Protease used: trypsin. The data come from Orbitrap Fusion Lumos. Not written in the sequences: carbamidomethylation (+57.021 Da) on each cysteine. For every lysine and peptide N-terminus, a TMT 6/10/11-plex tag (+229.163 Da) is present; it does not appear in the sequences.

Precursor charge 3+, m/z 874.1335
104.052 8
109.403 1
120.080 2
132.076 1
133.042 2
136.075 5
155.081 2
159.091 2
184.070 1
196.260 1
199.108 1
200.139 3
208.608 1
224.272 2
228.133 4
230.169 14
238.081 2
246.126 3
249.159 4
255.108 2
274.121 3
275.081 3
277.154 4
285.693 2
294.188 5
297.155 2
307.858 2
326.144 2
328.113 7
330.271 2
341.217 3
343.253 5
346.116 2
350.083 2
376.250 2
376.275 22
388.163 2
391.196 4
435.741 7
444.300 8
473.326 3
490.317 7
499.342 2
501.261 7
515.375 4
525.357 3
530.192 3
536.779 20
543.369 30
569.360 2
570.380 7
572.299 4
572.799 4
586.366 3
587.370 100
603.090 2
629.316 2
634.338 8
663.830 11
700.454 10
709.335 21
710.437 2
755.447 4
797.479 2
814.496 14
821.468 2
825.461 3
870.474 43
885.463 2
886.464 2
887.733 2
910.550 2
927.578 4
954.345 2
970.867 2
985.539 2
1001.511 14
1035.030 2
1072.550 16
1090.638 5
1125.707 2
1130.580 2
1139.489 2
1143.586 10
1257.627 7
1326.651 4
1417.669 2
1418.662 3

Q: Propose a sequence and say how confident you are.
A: LTVPDDMAANCIYLNIPNK
Chance of being right: 0.99

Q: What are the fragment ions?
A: 587.370 = y3 | 870.474 = b6 | 543.369 = b3 | 376.275 = y1 | 1072.550 = b8 | 814.496 = y5 | 230.169 = tag ion | 1001.511 = b7 | 1143.586 = b9 | 700.454 = y4 | 104.052 = immonium M | 444.300 = b2 | 1257.627 = b10 | 328.113 = int. PDD | 490.317 = y2 | 343.253 = b1 | 1090.638 = y7 | 294.188 = y3^2+ | 136.075 = immonium Y | 515.375 = a3 | 927.578 = y6 | 391.196 = int. YLN | 249.159 = int. IY-CO | 228.133 = int. LN | 277.154 = int. IY | 755.447 = b5 | 275.081 = int. NC | 200.139 = int. LN-CO | 525.357 = b3-H2O | 341.217 = int. LNI | 274.121 = int. CI | 1418.662 = b11 13C | 530.192 = int. PDDMA | 246.126 = int. CI-CO | 1417.669 = b11 | 346.116 = int. ANC | 388.163 = int. NCI | 910.550 = y6-NH3 | 569.360 = y3-H2O | 133.042 = immonium C(cam)